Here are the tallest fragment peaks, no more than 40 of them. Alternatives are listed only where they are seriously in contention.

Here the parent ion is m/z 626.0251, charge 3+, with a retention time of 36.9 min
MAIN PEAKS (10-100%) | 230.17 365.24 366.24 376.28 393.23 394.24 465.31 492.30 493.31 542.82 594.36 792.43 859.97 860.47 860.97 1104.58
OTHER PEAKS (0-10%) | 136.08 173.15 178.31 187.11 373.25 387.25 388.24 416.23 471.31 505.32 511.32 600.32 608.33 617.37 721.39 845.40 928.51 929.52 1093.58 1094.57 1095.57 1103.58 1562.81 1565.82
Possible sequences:
1. [TMT6plex]-GEK[TMT6plex]PVDASEEK[TMT6plex]	99%
Formula: C73[13C]12H141N16[15N]3O27; Theoretical neutral mass: 1875.0558 Da; Precursor error: -1.2 ppm; Bonds covered: 6 of 10; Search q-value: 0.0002; Source protein: Threonine--tRNA ligase 1, cytoplasmic (Tars1, Q9D0R2); Position in protein: 15-25; Organism: Mus musculus; Measured neutral mass: 1875.053 Da
Annotated peaks:
  230.17 tag ion
  376.28 y1
  387.25 b3²⁺
  388.24 a2
  416.23 b2
  505.32 y2
  542.82 b6²⁺
  721.39 y4
  792.43 y5
  1103.58 y8
  1104.58 y8+i

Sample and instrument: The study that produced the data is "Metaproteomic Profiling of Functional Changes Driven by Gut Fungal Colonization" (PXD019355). In terms of species, the sample is from Mus musculus. Experimental condition: material: jejunal tissue. Enzymatic digestion was performed using trypsin. For these measurements the instrument was Orbitrap Fusion Lumos and fragmentation was done by HCD.